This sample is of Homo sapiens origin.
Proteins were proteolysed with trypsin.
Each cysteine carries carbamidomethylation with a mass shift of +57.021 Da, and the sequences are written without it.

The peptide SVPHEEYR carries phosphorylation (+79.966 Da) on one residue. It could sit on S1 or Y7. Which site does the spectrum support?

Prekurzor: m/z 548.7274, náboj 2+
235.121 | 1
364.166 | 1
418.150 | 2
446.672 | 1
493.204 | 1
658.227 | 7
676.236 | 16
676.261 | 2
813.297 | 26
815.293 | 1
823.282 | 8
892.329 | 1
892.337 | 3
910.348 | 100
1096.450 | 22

Fits Y7, not S1: y4 at 676.236, y5 at 813.297 and y6 at 910.348. The location is Y7: SVPHEEY[+79.9663]R.

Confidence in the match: 99%
Matched peaks: 418.150 [y2], 446.672 [y6-H2O++], 493.204 [int(PHEE)], 658.227 [y4-H2O], 676.236 [y4], 813.297 [y5], 892.337 [y6-H2O], 910.348 [y6], 1096.450 [precursor]